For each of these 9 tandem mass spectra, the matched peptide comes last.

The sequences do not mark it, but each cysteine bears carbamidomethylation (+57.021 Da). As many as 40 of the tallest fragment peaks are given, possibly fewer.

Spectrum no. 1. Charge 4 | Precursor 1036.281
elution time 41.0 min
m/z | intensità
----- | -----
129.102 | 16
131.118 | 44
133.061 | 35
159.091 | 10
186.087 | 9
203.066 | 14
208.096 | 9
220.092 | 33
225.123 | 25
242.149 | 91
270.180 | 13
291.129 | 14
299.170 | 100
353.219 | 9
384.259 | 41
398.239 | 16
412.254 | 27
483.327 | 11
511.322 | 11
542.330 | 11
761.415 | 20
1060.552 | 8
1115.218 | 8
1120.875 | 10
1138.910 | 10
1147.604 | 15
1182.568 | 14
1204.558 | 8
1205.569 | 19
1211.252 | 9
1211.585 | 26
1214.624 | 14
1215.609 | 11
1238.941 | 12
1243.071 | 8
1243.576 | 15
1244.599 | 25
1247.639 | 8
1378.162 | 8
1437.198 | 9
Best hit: LQGIVSWGSGCAQKNKPGVYTKVCNYVSWIKQTIASN [90%]
Mods: only the fixed ones; Protein match: Serine protease 1 (PRSS1, P00760); Residues the ladder does not order: L1-Q2, S6-K16, P17-V27, S28-I30, K31-I34
Annotated peaks:
133.061,y_1
159.091,imm(W)
186.087,QG internal
203.066,y_2-NH3
220.092,y_2
225.123,b_2-NH3
242.149,b_2
270.180,GIV internal
291.129,y_3
299.170,b_3
384.259,a_4
398.239,QGIV internal
412.254,b_4
483.327,a_5
511.322,b_5
761.415,y_7
1147.604,y_10
1211.252,y_32³⁺
1211.585,y_32³⁺ 13C
1214.624,y_21²⁺

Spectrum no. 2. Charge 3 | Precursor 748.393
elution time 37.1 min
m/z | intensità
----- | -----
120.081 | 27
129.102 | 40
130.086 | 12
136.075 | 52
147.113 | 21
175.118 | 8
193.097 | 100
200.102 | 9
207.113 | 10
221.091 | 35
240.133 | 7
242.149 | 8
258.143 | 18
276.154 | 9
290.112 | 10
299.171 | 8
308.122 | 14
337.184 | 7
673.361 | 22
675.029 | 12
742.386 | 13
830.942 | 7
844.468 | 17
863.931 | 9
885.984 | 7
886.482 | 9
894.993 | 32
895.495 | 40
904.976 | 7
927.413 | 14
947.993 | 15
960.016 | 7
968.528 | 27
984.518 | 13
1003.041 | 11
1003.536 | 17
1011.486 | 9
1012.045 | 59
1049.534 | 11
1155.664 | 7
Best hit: GYSFTTTAEREIVRDIKEK [90%]
Mods: none; Residues the ladder does not order: G1-Y2, T6-D15, I16-K17
Annotated peaks:
120.081,imm(F)
129.102,y_1-H2O
130.086,y_1-NH3
136.075,imm(Y)
147.113,y_1
193.097,a_2
221.091,b_2
258.143,y_2-H2O
276.154,y_2
290.112,b_3-H2O
308.122,b_3
675.029,y_17³⁺
742.386,precursor-H2O³⁺
844.468,y_14²⁺
863.931,b_15²⁺
885.984,y_15-H2O²⁺
886.482,y_15-NH3²⁺
894.993,y_15²⁺
895.495,y_15²⁺ 13C
960.016,y_16-NH3²⁺
968.528,y_16²⁺
984.518,b_17²⁺
1003.041,y_17-H2O²⁺
1003.536,y_17-NH3²⁺
1012.045,y_17²⁺

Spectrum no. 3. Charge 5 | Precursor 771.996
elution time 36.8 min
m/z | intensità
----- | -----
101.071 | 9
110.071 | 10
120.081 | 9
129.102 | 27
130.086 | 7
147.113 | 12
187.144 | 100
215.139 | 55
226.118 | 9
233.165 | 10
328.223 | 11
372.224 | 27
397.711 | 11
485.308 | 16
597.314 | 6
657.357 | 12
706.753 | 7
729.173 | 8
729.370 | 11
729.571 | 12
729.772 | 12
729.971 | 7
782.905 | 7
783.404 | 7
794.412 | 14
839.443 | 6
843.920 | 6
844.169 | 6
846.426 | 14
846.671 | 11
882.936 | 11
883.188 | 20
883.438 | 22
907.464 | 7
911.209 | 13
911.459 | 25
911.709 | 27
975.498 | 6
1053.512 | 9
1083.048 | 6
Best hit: TIIFCETKKEAQELSQNSAIKQDAQSLHGDIPQK [90%]
Mods: only the fixed ones; Protein match: Nucleolar RNA helicase 2 (DDX21, Q9NR30); Residues the ladder does not order: T1-I2, F4-L14, S15-Q16, N17-A19, K21-D23, A24-L27, G29-D30, P32-Q33
Annotated peaks:
101.071,imm(Q)
110.071,imm(H)
120.081,imm(F)
129.102,y_1-H2O
130.086,y_1-NH3
147.113,y_1
187.144,a_2
215.139,b_2
226.118,PQ internal
328.223,b_3
372.224,y_3
397.711,y_7²⁺
485.308,y_4
597.314,y_11²⁺
657.357,y_6
729.173,y_32⁵⁺
729.370,y_32⁵⁺ 13C
729.571,y_32⁵⁺ 13C2
729.772,y_32⁵⁺ 13C3
782.905,y_14²⁺
783.404,y_14²⁺ 13C
794.412,y_7
839.443,y_15²⁺
975.498,y_18²⁺
1083.048,y_20²⁺

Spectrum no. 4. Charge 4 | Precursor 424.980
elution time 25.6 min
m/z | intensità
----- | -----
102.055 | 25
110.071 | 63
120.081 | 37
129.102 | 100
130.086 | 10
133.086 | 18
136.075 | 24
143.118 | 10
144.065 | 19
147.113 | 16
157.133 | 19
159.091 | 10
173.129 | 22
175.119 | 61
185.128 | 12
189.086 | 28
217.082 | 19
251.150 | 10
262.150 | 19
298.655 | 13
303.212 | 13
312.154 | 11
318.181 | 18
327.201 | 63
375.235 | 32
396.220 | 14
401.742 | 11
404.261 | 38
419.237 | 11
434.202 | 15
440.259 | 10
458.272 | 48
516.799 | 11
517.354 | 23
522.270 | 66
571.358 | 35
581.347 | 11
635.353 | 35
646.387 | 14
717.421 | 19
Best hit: DSKAHEQALAELTKR [99%]
Mods: none; Protein match: Superkiller complex protein 2 (SKIC2, Q15477); Residues the ladder does not order: S2-A8
Annotated peaks:
102.055,imm(E)
110.071,imm(H)
175.119,y_1
303.212,y_2
396.220,y_14⁴⁺
404.261,y_3
434.202,b_8²⁺
517.354,y_4
646.387,y_5
717.421,y_6

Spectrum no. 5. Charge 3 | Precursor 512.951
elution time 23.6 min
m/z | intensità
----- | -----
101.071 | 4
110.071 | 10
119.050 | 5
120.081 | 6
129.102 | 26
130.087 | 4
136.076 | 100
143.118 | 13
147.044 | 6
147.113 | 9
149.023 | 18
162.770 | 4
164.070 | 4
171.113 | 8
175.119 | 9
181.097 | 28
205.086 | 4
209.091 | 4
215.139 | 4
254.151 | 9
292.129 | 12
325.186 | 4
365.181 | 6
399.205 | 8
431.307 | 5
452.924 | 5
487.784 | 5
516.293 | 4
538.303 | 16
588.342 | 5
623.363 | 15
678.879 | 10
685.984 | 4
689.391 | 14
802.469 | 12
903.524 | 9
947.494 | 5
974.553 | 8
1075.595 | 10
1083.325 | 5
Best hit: YQAVTATLEEKRK [99%]
Mods: none; Residues the ladder does not order: Y1-Q2, A3-V4, K11-R12
Annotated peaks:
101.071,imm(Q)
129.102,y_1-H2O
130.087,y_1-NH3
136.076,imm(Y)
143.118,AV-CO internal
147.113,y_1
171.113,AV internal
215.139,TL internal
292.129,b_2
431.307,y_3
487.784,y_8²⁺
538.303,y_9²⁺
623.363,y_11²⁺
678.879,y_12-NH3²⁺
689.391,y_5
802.469,y_6
903.524,y_7
974.553,y_8
1075.595,y_9

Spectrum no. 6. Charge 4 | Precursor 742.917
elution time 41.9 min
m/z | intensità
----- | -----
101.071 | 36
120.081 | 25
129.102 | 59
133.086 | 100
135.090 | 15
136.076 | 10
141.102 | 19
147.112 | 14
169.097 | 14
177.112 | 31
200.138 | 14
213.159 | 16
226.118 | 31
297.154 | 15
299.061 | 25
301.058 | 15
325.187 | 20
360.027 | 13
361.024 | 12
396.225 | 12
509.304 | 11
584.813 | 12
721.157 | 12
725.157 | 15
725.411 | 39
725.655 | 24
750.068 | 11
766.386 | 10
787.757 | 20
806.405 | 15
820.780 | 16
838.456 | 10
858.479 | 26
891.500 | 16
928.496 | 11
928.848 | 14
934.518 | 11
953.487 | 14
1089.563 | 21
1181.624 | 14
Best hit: APQVLVLAPTRELANQVSKDFSDITKK [90%]
Mods: none; Protein match: Nucleolar RNA helicase 2 (DDX21, Q9NR30); Residues the ladder does not order: A8-V17, S18-K19, F21-K26
Annotated peaks:
101.071,imm(Q)
120.081,imm(F)
129.102,y_1-H2O
141.102,a_2
147.112,y_1
169.097,b_2
297.154,b_3
325.187,PQV internal
396.225,b_4
509.304,b_5
584.813,y_10²⁺
725.157,y_26⁴⁺
725.411,y_26⁴⁺ 13C
725.655,y_26⁴⁺ 13C2
750.068,y_20³⁺
787.757,y_21³⁺
820.780,y_22³⁺
838.456,y_7
858.479,y_23³⁺
891.500,y_24³⁺
953.487,y_8

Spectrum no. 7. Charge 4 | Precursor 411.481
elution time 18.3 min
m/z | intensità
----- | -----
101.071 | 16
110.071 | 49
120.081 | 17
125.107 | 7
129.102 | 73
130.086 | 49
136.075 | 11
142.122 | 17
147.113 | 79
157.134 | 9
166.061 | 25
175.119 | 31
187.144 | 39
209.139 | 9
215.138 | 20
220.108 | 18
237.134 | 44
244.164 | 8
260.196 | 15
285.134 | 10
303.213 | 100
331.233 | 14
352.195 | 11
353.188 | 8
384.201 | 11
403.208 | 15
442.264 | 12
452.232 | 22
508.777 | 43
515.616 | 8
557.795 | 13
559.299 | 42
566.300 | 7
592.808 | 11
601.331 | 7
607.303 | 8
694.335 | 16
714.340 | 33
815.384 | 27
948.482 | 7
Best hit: VHFKNTRETAQAIK [99%]
Mods: none; Protein match: Large ribosomal subunit protein uL22 (RPL17, P18621); Residues the ladder does not order: V1-H2, K4-A10
Annotated peaks:
101.071,imm(Q)
110.071,imm(H)
120.081,imm(F)
129.102,y_1-H2O
130.086,y_1-NH3
147.113,y_1
209.139,a_2
237.134,b_2
260.196,y_2
331.233,y_3
384.201,b_3
442.264,y_4-NH3
557.795,y_10-NH3²⁺
592.808,b_10²⁺

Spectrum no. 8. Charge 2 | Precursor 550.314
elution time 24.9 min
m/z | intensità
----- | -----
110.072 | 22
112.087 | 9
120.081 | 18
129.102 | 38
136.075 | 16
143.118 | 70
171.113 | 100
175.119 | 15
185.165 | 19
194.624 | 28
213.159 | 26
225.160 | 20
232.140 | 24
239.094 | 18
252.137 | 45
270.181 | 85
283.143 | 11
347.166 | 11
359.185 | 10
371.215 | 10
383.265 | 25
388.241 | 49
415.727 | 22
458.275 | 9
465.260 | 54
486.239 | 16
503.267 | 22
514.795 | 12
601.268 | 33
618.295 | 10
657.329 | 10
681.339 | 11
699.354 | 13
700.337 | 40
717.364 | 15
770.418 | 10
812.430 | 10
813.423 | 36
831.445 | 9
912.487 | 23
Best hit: AVVIVDDRGR [99%]
Mods: none; Residues the ladder does not order: none
Annotated peaks:
112.087,imm(R-NH3)
143.118,a_2
171.113,b_2
175.119,y_1
185.165,VI-CO internal
213.159,VI internal
232.140,y_2
270.181,b_3
359.185,y_6²⁺
371.215,y_3-NH3
383.265,b_4
388.241,y_3
415.727,y_7²⁺
465.260,y_8²⁺
486.239,y_4-NH3
503.267,y_4
514.795,y_9²⁺
601.268,y_5-NH3
618.295,y_5
699.354,y_6-H2O
700.337,y_6-NH3
717.364,y_6
812.430,y_7-H2O
813.423,y_7-NH3
912.487,y_8-NH3

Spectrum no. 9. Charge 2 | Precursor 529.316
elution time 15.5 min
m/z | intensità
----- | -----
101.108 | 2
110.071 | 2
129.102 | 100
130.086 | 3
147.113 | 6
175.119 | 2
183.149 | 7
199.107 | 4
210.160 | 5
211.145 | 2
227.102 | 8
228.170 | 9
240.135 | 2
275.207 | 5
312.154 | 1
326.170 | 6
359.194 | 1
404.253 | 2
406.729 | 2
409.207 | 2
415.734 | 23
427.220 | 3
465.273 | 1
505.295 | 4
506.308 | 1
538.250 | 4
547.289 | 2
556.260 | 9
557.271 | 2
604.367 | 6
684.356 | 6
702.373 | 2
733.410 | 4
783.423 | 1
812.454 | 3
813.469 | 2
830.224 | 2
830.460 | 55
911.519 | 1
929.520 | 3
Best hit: KVPEVTEKK [99%]
Mods: none; Protein match: Protein cholesin (CHLSN, Q9BRJ6); Residues the ladder does not order: none
Annotated peaks:
101.108,a_1
129.102,y_1-H2O
130.086,y_1-NH3
147.113,y_1
199.107,PE-CO internal
210.160,b_2-H2O
211.145,b_2-NH3
227.102,PE internal
228.170,b_2
275.207,y_2
326.170,VPE internal
359.194,TEK internal
404.253,y_3
406.729,y_7-H2O²⁺
415.734,y_7²⁺
427.220,PEVT internal
505.295,y_4
556.260,PEVTE internal
604.367,y_5
684.356,PEVTEK internal
733.410,y_6
783.423,b_7
812.454,y_7-H2O
830.460,y_7
911.519,b_8
929.520,y_8

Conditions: The material is from Homo sapiens. The study examines PRMT5, a symmetric arginine dimethyltransferase, and its interacting nuclear and mitochondrial proteins in human cells, and evaluates arginine methylation of these partners. The sample: treatment: untreated. Digestion enzyme: trypsin. Acquired on Orbitrap Exploris 240 with HCD.